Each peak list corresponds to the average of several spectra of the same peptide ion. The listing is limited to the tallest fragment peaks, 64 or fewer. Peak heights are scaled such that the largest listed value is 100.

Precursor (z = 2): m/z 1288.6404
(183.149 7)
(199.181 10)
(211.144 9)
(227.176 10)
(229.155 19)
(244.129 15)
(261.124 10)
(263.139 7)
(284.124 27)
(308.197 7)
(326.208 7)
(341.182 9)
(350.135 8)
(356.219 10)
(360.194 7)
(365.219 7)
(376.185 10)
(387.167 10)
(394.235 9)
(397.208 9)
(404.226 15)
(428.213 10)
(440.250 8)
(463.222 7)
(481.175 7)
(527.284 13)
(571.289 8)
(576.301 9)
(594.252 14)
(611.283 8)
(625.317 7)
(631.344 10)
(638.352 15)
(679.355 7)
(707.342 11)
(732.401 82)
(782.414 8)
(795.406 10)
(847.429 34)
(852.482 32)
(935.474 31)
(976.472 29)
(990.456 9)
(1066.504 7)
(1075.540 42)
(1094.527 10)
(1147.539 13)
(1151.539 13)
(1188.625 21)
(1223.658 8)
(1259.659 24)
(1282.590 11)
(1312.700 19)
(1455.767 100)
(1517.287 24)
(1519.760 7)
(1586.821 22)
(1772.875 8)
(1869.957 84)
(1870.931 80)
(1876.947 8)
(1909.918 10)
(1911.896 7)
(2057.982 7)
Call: LIEYGMPGEMPVAIVEN(deam)GTAVTQR [99%]
PTMs: deamidation on N17 | Bond coverage: 13 of 23 | Residues the ladder does not order: Y4-G5, G8-E9, M10-V12, G18-V21, T22-R24
Assigned peaks:
(183.149 7) unassigned
(199.181 10) a2
(211.144 9) unassigned
(227.176 10) b2
(229.155 19) unassigned
(244.129 15) unassigned
(261.124 10) unassigned
(263.139 7) unassigned
(284.124 27) int(PGE)
(308.197 7) unassigned
(326.208 7) unassigned
(341.182 9) unassigned
(350.135 8) int(EYG)
(356.219 10) b3
(360.194 7) unassigned
(365.219 7) unassigned
(376.185 10) unassigned
(387.167 10) unassigned
(394.235 9) unassigned
(397.208 9) unassigned
(404.226 15) y3
(428.213 10) unassigned
(440.250 8) unassigned
(463.222 7) int(IEYG)
(481.175 7) int(EYGM)
(527.284 13) unassigned
(571.289 8) unassigned
(576.301 9) b5
(594.252 14) unassigned
(611.283 8) int(PGEMPV)
(625.317 7) unassigned
(631.344 10) unassigned
(638.352 15) unassigned
(679.355 7) a6
(707.342 11) b6
(732.401 82) y7
(782.414 8) unassigned
(795.406 10) unassigned
(847.429 34) y8
(852.482 32) unassigned
(935.474 31) y18 2+
(976.472 29) y9
(990.456 9) b9
(1066.504 7) unassigned
(1075.540 42) y10
(1094.527 10) unassigned
(1147.539 13) unassigned
(1151.539 13) unassigned
(1188.625 21) y11
(1223.658 8) unassigned
(1259.659 24) y12
(1282.590 11) unassigned
(1312.700 19) unassigned
(1455.767 100) unassigned
(1517.287 24) unassigned
(1519.760 7) unassigned
(1586.821 22) y15
(1772.875 8) y17
(1869.957 84) unassigned
(1870.931 80) unassigned
(1876.947 8) unassigned
(1909.918 10) unassigned
(1911.896 7) unassigned
(2057.982 7) unassigned

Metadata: Species of origin: Escherichia coli. Fragmented using HCD.